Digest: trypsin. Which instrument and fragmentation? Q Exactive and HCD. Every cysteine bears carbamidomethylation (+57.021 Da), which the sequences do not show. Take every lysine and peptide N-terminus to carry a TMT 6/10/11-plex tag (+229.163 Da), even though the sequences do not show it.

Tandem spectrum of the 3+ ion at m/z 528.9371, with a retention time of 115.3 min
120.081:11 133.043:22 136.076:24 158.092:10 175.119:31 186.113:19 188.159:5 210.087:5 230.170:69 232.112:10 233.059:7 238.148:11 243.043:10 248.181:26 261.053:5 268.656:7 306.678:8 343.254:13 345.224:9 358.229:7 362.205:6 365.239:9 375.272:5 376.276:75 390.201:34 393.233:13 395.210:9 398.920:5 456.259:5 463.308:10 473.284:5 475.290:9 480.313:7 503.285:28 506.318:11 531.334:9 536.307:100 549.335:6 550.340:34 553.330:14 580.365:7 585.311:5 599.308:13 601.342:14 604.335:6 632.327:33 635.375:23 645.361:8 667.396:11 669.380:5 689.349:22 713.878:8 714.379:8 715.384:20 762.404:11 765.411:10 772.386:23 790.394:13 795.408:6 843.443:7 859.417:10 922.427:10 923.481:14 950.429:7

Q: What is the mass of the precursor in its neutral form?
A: It is 1583.789 Da, since (m/z − 1.00728) × 3 gives that value.

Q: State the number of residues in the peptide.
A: The peptide has 9 residues.

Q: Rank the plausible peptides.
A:
1) CIEGTCVCK | 99%

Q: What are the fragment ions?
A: 536.307 y(2), 376.276 y(1), 230.170 cleaved tag, 390.201 b(1), 632.327 b(3), 503.285 b(2), 635.375 y(3), 772.386 b(5)-H2O, 133.043 imm. C(cam), 689.349 b(4), 790.394 b(5), 762.404 a(5), 922.427 a(6), 475.290 a(2), 950.429 b(6), 268.656 y(2)++, 795.408 y(4), 604.335 a(3), 362.205 a(1)

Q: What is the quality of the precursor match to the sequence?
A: Computed m/z 528.9365, giving +1.2 ppm error.

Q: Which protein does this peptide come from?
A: Complement factor I (CFI, P05156), residues 54 to 62.

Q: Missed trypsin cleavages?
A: Zero missed sites.